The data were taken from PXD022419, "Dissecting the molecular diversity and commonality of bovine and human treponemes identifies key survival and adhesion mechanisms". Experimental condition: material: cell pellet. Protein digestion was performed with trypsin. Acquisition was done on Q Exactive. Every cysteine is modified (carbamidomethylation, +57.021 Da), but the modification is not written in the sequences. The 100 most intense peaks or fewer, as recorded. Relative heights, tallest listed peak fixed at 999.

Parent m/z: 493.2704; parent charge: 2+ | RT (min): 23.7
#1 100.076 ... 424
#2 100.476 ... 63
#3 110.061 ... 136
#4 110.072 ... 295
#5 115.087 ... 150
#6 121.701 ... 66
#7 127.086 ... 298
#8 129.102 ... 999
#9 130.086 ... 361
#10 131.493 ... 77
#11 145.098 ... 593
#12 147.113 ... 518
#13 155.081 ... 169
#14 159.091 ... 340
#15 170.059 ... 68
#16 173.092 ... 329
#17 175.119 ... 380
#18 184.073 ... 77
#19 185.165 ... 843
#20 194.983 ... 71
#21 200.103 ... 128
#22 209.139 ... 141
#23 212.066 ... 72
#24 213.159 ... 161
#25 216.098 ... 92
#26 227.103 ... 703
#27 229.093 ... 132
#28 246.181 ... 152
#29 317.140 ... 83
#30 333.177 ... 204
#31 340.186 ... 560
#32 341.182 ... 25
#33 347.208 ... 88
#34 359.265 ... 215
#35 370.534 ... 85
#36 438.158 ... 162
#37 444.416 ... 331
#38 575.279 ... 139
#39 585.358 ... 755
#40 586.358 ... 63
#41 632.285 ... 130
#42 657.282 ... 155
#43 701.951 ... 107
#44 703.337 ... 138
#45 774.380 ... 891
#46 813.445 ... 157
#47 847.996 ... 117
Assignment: ATNNPELVK (prob. 0.99)
Modified residues: none | Formula: C42H72N12O15 | Error: +2.3 ppm | Backbone bonds with an ion: 5 of 8 | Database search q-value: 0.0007 | Precursor neutral mass: 984.526 Da
What each peak is: y1 = 147.113; y2 = 246.181; y3 = 359.265; y5 = 585.358; y7 = 813.445; b2 = 173.092; y1-H2O = 129.102; y1-NH3 = 130.086; b2-H2O = 155.081; a2 = 145.098; internal PEL = 340.186; y5 13C = 586.358